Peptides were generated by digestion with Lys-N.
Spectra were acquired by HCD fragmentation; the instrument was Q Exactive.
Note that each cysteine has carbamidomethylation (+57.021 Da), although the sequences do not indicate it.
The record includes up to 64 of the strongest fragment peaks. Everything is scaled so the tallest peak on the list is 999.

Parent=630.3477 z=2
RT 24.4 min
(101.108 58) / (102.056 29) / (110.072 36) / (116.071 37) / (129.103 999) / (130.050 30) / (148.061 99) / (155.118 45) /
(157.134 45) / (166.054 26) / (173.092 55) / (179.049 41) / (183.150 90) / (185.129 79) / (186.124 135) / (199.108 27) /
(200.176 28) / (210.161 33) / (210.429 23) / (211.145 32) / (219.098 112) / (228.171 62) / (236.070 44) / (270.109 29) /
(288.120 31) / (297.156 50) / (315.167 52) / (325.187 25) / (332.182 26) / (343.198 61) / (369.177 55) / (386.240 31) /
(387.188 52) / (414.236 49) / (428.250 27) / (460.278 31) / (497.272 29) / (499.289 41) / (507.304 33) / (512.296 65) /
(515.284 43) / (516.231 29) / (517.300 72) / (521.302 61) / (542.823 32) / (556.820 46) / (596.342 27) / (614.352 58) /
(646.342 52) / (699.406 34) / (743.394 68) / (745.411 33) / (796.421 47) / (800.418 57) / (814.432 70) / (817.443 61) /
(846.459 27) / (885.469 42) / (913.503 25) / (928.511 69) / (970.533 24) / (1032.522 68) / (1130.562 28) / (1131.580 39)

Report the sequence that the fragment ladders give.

The uncharged mass of the precursor at m/z 630.3477 (2+) is 1258.681 Da.

Stepping through the y ions from the C-terminus, beginning from water plus a proton (19.018):
y1 148.061: +129.043 = E
y2 219.098: +71.037 = A
y3 332.182: +113.084 = L/I
y4 460.278: +128.096 = K
y5 517.300: +57.022 = G
y6 646.342: +129.042 = E
y7 745.411: +99.069 = V
y8 846.459: +101.048 = T
y? 1032.522: +186.063 = a gap (could be W, or A + D, or E + G, in either order)
Taking the last y ion from MH+ leaves 227.17 = a gap (could be K + V, in either order)

b series, reading in from the N-terminus, initial value a proton (1.007):
b2 228.171: +227.164 = a gap (could be K + V, in either order)
b3 343.198: +115.027 = D
b4 414.236: +71.038 = A
b5 515.284: +101.048 = T
b6 614.352: +99.068 = V
b7 743.394: +129.042 = E
b8 800.418: +57.024 = G
b9 928.511: +128.093 = K
Remainder from the last b ion to MH+ minus water: 313.17 = a stretch of undetermined residues

Putting the steps together: [gap 227.164]DATVEGKLAE. This is not a full sequence. Each L may be isoleucine.

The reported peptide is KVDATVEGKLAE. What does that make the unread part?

227.164 = KV (calculated 227.163)
The peptide's calculated mass is 1258.677 Da.

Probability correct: 99%
Peaks accounted for: 148.061 y1, 219.098 y2, 332.182 y3, 460.278 y4, 517.300 y5, 646.342 y6, 745.411 y7, 846.459 y8, 1032.522 y10, 228.171 b2, 343.198 b3, 414.236 b4, 515.284 b5, 614.352 b6, 743.394 b7, 800.418 b8, 928.511 b9, 521.302 b10^2, 556.820 b11^2, 130.050 y1-H2O, 499.289 y5-H2O, 210.161 b2-H2O, 211.145 b2-NH3, 325.187 b3-H2O, 497.272 b5-H2O, 596.342 b6-H2O, 512.296 b10-H2O^2, 101.108 a1, 200.176 a2, 386.240 a4, 270.109 int. DAT-H2O, 288.120 int. DAT, 297.156 int. EGK-H2O, 315.167 int. EGK, 387.188 int. VDAT, 428.250 int. EGKL, 102.056 E immonium